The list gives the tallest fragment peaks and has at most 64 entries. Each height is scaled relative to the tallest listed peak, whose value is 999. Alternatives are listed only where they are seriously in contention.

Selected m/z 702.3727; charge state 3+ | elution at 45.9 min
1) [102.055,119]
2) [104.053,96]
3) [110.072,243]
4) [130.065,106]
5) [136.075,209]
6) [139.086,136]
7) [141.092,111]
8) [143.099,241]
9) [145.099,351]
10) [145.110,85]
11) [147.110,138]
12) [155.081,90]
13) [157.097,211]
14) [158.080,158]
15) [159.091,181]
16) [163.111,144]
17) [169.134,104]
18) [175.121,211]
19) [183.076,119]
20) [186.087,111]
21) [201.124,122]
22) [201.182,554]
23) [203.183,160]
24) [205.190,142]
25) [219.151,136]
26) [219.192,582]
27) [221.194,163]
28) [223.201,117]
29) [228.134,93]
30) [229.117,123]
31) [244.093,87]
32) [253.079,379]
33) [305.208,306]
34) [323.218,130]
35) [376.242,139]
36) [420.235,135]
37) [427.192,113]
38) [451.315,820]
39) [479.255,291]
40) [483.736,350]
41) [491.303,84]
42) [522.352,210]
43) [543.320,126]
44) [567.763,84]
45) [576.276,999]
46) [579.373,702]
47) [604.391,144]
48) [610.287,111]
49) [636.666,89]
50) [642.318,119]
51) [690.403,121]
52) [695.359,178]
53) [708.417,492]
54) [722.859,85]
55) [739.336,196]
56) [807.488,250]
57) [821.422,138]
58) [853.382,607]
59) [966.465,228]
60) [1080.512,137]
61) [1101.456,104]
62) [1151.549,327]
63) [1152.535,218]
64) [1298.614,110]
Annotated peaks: y1 +K[+304.2054] (451.315), y2 +A (522.352), y3 +G (579.373), y4 +E (708.417), y5 +V (807.488), b1 +[+304.2054]-C[+71.0371] (479.255), b2 +M (610.287), b3 +E (739.336), b4 +N (853.382), b5 +I (966.465), b6 +N (1080.512), b7 +A (1151.549), b8 +F (1298.614), y4-H2O (690.403), imm(E) (102.055), imm(M) (104.053)
First choice: [+304.2054]-C[+71.0371]MENINAFVEGAK[+304.2054] [good, 90%]
Modifications: an iTRAQ 8-plex tag on the N-terminus, propionamide on C1 and an iTRAQ 8-plex tag on K13 | Chemical formula: C77[13C]14H149N23[15N]2O27S2 | Explained intensity: 34% | Bond coverage: 12 of 12 | Source protein: Transgelin (C7M84_013682, A0A423U9T8) | Position in protein: 84-96 | Organism: Penaeus vannamei | Measured neutral mass: 2104.096 Da

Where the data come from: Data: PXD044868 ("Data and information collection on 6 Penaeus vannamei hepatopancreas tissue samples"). The sample was sourced from Penaeus vannamei. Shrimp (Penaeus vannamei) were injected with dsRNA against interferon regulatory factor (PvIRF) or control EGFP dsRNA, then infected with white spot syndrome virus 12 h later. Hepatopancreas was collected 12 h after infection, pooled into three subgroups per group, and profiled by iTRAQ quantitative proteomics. The protein sample was treated with trypsin for digestion. The data come from Q Exactive HF.